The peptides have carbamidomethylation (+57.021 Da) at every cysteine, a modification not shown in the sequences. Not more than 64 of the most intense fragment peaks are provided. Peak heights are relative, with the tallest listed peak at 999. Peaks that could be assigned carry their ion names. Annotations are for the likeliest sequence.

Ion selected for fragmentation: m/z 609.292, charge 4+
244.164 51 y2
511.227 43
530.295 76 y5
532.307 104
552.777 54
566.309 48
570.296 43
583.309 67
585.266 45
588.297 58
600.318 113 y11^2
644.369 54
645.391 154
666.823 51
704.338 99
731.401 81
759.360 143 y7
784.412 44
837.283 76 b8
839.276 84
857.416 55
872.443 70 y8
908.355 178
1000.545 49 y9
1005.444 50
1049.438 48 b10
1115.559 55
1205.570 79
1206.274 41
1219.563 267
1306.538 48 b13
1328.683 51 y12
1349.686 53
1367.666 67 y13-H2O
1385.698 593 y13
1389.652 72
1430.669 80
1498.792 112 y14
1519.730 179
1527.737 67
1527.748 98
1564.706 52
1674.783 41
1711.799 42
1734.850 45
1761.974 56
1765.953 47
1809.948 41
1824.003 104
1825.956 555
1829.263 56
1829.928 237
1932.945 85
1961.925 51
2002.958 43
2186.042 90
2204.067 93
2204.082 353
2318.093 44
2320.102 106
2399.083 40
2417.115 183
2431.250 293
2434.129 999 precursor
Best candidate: DDPSQSANVLGEAQKLNDSQAPK with a sodium ion in place of a proton (+21.982 Da); the site is not settled
Chance of being right: 0.90
Alternatives: n/a
Source protein: Immunoglobulin G-binding protein A (spa, P38507)
Organism: Staphylococcus aureus

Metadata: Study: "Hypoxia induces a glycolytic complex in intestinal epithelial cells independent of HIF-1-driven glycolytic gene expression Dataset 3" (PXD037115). The sample under study is from Homo sapiens. Sample details: strain: Caco-2; material: cells. The peptides result from digestion with trypsin. Instrument | Q Exactive. Multiply charged fragments may be listed at their singly charged m/z, since the data were charge-deconvoluted.